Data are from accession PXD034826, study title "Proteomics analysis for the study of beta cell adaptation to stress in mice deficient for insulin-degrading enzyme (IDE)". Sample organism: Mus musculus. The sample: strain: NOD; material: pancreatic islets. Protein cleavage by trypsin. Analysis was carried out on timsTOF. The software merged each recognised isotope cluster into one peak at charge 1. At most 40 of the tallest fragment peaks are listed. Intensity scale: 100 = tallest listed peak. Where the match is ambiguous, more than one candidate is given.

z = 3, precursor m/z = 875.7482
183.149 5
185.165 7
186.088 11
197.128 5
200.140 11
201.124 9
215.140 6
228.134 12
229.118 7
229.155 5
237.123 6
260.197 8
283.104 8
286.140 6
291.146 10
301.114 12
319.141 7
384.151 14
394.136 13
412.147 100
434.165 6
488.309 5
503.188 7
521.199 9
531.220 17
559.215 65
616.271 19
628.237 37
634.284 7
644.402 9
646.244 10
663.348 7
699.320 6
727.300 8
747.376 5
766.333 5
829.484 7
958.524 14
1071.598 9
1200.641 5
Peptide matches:
* (cam)-NFDSLISSNC(cam)TEELENAGVEVLK | 0.70
Observed mass: 2624.223 Da
Assigned peaks:
  228.134 internal AGV
  260.197 y2
  286.140 internal GVE
  291.146 a2
  319.141 b2
  434.165 b3
  488.309 y4
  503.188 b4-H2O
  521.199 b4
  616.271 b5-H2O
  634.284 b5
  644.402 y6
  747.376 b6
  829.484 y8
  958.524 y9
  1071.598 y10
  1200.641 y11